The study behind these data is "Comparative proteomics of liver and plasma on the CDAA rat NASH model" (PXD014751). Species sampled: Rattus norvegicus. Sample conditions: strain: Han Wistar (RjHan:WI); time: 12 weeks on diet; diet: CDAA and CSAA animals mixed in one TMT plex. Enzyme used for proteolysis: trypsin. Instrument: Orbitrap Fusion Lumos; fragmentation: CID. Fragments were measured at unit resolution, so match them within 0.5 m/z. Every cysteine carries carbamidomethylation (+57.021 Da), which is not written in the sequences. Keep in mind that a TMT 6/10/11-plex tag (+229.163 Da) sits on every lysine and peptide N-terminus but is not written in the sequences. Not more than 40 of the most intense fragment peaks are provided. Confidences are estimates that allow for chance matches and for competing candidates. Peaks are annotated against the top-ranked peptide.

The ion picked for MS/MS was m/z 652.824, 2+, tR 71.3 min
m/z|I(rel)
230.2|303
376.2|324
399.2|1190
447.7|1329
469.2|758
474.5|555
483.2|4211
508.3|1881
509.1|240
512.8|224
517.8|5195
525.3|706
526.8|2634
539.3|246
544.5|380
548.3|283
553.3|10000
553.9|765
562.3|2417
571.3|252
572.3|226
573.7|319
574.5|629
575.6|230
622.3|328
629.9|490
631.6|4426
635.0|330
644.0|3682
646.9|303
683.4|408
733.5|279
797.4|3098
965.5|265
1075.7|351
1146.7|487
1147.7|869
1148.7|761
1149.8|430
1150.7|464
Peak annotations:
508.3,y5
622.3,y6 +N
525.3,b3 +SAH
683.4,b5 +GT
797.4,b6 +N
399.2,b6^2
447.7,b7^2 +P
965.5,b8 +A
483.2,b8^2
526.8,b9^2 +S
562.3,b10^2 +A
644.0,precursor-H2O^2
Candidate sequences:
1. SAHGTNPASAY, firm
Elemental formula: C53[13C]4H86N15[15N]O19; Theoretical neutral mass: 1303.6360 Da; Intensity explained: 42%; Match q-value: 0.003; Peptide ends: one end was not made by the enzyme; Order taken from the database: S1-H3, G4-T5